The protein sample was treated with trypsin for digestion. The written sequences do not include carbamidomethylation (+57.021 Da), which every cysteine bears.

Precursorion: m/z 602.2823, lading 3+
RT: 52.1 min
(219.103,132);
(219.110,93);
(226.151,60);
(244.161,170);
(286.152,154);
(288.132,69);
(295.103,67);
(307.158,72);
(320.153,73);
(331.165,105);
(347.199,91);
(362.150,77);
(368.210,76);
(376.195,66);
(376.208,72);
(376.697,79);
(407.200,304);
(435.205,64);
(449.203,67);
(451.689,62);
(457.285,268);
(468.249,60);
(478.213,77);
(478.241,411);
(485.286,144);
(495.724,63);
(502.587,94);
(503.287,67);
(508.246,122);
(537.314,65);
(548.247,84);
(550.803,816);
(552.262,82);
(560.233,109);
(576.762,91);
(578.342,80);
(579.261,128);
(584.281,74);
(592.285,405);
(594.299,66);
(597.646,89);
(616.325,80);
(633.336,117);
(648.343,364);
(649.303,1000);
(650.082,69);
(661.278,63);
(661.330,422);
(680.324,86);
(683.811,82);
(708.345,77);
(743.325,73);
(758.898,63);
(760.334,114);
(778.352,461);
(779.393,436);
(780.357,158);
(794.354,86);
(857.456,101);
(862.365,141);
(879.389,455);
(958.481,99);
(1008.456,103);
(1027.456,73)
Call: AKWVYMFTEGNATMR
Posterior probability: 99%
Other possibilities: none
PTMs: none; Error: -10.3 ppm; Intensity explained: 49%; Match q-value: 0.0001; Neutral mass: 1803.825 Da
Peak labels:
(219.103,132) [unassigned];
(219.110,93) [unassigned];
(226.151,60) [unassigned];
(244.161,170) [unassigned];
(286.152,154) [int WV];
(288.132,69) [y5-17^2+];
(295.103,67) [unassigned];
(307.158,72) [unassigned];
(320.153,73) [unassigned];
(331.165,105) [unassigned];
(347.199,91) [unassigned];
(362.150,77) [unassigned];
(368.210,76) [b3-18];
(376.195,66) [unassigned];
(376.208,72) [unassigned];
(376.697,79) [unassigned];
(407.200,304) [y3];
(435.205,64) [unassigned];
(449.203,67) [unassigned];
(451.689,62) [unassigned];
(457.285,268) [unassigned];
(468.249,60) [b4-17];
(478.213,77) [unassigned];
(478.241,411) [y4];
(485.286,144) [b4];
(495.724,63) [unassigned];
(502.587,94) [unassigned];
(503.287,67) [unassigned];
(508.246,122) [unassigned];
(537.314,65) [unassigned];
(548.247,84) [unassigned];
(550.803,816) [unassigned];
(552.262,82) [unassigned];
(560.233,109) [unassigned];
(576.762,91) [unassigned];
(578.342,80) [unassigned];
(579.261,128) [y10^2+];
(584.281,74) [unassigned];
(592.285,405) [y5];
(594.299,66) [unassigned];
(597.646,89) [unassigned];
(616.325,80) [unassigned];
(633.336,117) [unassigned];
(648.343,364) [b5];
(649.303,1000) [y6];
(650.082,69) [unassigned];
(661.278,63) [unassigned];
(661.330,422) [unassigned];
(680.324,86) [unassigned];
(683.811,82) [unassigned];
(708.345,77) [unassigned];
(743.325,73) [unassigned];
(758.898,63) [unassigned];
(760.334,114) [y7-18];
(778.352,461) [y7];
(779.393,436) [b6];
(780.357,158) [unassigned];
(794.354,86) [y13-18^2+];
(857.456,101) [unassigned];
(862.365,141) [y8-17];
(879.389,455) [y8];
(958.481,99) [unassigned];
(1008.456,103) [y9-18];
(1027.456,73) [unassigned]